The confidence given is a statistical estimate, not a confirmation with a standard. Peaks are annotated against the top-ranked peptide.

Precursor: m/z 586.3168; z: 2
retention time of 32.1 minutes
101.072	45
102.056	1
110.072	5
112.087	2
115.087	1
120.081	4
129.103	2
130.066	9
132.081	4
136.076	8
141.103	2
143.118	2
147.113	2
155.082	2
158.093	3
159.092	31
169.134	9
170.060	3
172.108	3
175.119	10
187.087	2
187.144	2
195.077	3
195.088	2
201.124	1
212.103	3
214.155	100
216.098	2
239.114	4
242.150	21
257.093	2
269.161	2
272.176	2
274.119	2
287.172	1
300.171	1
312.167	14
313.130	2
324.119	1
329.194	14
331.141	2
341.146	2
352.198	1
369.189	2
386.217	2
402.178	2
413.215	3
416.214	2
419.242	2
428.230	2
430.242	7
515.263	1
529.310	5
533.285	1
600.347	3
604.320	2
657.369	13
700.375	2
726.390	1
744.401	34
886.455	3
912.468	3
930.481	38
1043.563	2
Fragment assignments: 175.119 = y1, 329.194 = y3, 430.242 = y4, 529.310 = y5, 600.347 = y6, 657.369 = y7, 744.401 = y8, 930.481 = y9, 1043.563 = y10, 242.150 = b2, 428.230 = b3, 515.263 = b4, 158.093 = y1-NH3, 312.167 = y3-NH3, 413.215 = y4-NH3, 726.390 = y8-H2O, 912.468 = y9-H2O, 101.072 = a1, 214.155 = a2, 155.082 = internal PG, 201.124 = internal VT, 216.098 = internal SGA, 272.176 = internal LW-CO, 274.119 = internal WS, 300.171 = internal LW, 313.130 = internal WSG-H2O, 331.141 = internal WSG, 402.178 = internal WSGA, 112.087 = R-NH3 immonium, 159.092 = W immonium
Candidates, best first:
#1 (cam)-ALWSGAVTPGR | very likely
Formula: C52H82N16O15
Cleavages seen: 9 of 10
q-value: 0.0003
Protein: Alpha-1-B glycoprotein (A1BG, F6VJR6)
Residues: 417-427
Observed mass: 1170.619 Da
Stretches of unproven order: P9-G10

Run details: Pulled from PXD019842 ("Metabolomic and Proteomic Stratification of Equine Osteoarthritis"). Derived from Equus caballus. Sample details: material: synovial fluid; extract: native (no depletion). The protein sample was treated with trypsin for digestion. The instrument was Q Exactive.